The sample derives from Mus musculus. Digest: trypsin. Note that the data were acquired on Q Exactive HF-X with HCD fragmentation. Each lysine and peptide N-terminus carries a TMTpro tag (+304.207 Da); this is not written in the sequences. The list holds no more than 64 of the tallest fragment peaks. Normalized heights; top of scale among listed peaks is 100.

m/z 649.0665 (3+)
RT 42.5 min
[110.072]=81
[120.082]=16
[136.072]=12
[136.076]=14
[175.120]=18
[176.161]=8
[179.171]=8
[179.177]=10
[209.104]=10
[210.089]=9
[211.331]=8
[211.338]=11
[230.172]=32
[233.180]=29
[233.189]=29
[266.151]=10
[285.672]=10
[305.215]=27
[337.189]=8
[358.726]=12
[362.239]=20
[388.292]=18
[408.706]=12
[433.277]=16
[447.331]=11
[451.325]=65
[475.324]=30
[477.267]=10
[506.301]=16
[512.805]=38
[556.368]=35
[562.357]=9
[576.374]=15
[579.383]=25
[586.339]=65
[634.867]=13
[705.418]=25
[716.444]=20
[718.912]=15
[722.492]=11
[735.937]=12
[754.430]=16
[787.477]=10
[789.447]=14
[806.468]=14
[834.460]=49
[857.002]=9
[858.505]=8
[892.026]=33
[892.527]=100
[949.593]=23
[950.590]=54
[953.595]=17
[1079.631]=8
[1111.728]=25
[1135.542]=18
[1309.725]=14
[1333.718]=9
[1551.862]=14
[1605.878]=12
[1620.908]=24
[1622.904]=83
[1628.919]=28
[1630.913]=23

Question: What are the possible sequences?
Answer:
#1 GITEEPMKK (almost certain, 99%)

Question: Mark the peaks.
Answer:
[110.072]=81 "n/a"
[120.082]=16 "n/a"
[136.072]=12 "n/a"
[136.076]=14 "n/a"
[175.120]=18 "n/a"
[176.161]=8 "n/a"
[179.171]=8 "n/a"
[179.177]=10 "n/a"
[209.104]=10 "n/a"
[210.089]=9 "n/a"
[211.331]=8 "n/a"
[211.338]=11 "n/a"
[230.172]=32 "n/a"
[233.180]=29 "n/a"
[233.189]=29 "n/a"
[266.151]=10 "n/a"
[285.672]=10 "n/a"
[305.215]=27 "n/a"
[337.189]=8 "n/a"
[358.726]=12 "n/a"
[362.239]=20 "b1"
[388.292]=18 "n/a"
[408.706]=12 "n/a"
[433.277]=16 "n/a"
[447.331]=11 "a2"
[451.325]=65 "y1"
[475.324]=30 "b2"
[477.267]=10 "n/a"
[506.301]=16 "n/a"
[512.805]=38 "n/a"
[556.368]=35 "y4^2+"
[562.357]=9 "n/a"
[576.374]=15 "b3"
[579.383]=25 "n/a"
[586.339]=65 "n/a"
[634.867]=13 "n/a"
[705.418]=25 "b4"
[716.444]=20 "n/a"
[718.912]=15 "n/a"
[722.492]=11 "n/a"
[735.937]=12 "y7^2+"
[754.430]=16 "n/a"
[787.477]=10 "n/a"
[789.447]=14 "n/a"
[806.468]=14 "a5"
[834.460]=49 "b5"
[857.002]=9 "n/a"
[858.505]=8 "n/a"
[892.026]=33 "n/a"
[892.527]=100 "n/a"
[949.593]=23 "n/a"
[950.590]=54 "n/a"
[953.595]=17 "n/a"
[1079.631]=8 "n/a"
[1111.728]=25 "y4"
[1135.542]=18 "n/a"
[1309.725]=14 "n/a"
[1333.718]=9 "n/a"
[1551.862]=14 "n/a"
[1605.878]=12 "n/a"
[1620.908]=24 "n/a"
[1622.904]=83 "n/a"
[1628.919]=28 "n/a"
[1630.913]=23 "n/a"

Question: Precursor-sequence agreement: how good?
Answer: With a calculated m/z of 649.0585, the error comes to +12.4 ppm.